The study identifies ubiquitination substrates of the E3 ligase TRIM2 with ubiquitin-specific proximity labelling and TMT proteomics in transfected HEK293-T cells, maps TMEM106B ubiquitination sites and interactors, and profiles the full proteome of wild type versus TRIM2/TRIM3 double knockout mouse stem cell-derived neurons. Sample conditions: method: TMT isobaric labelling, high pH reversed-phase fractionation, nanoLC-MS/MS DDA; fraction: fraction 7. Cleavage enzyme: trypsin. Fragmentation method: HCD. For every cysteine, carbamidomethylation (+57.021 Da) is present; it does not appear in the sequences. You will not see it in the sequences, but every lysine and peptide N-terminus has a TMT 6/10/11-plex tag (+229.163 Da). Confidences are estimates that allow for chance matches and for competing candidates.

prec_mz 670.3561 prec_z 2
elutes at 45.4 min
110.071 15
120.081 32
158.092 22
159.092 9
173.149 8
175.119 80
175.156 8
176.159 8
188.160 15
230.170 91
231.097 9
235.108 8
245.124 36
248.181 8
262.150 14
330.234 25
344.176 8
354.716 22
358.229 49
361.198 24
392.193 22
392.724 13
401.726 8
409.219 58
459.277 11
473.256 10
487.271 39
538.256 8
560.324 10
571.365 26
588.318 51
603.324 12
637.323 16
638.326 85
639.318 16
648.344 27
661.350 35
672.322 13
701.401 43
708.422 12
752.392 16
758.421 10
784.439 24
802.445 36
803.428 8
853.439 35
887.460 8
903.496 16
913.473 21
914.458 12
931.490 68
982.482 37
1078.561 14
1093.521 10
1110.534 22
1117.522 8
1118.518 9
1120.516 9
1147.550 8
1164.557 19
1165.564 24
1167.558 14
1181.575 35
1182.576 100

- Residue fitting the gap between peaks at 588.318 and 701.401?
  The separation is 113.083, consistent with leucine or isoleucine (L/I) at residue mass 113.084.

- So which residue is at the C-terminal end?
  Arginine [R].

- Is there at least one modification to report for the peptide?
  No, nothing to report.

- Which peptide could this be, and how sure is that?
  QETLTEFSR
Confidence: 0.99
Next best: none

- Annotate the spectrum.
  120.081 immonium F; 158.092 y1-NH3; 175.119 y1; 230.170 whole tag; 231.097 ET internal; 235.108 FS internal; 245.124 y2-NH3; 262.150 y2; 330.234 a1; 358.229 b1; 392.193 y3-NH3; 409.219 y3; 459.277 a2; 487.271 b2; 538.256 y4; 560.324 a3; 588.318 b3; 661.350 precursor-H2O++; 701.401 b4; 752.392 y6; 784.439 b5-H2O; 802.445 b5; 853.439 y7; 903.496 a6; 913.473 b6-H2O; 914.458 b6-NH3; 931.490 b6; 982.482 y8; 1078.561 b7

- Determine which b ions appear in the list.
  b1, b2, b3, b4, b5, b6 and b7.

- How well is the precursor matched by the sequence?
  The calculated m/z comes out at 670.3564, for an error of -0.4 ppm.

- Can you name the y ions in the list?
  y1, y2, y3, y4, y6, y7 and y8.

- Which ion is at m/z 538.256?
  m/z 538.256: y4, the last 4 residues (EFSR), charge 1+.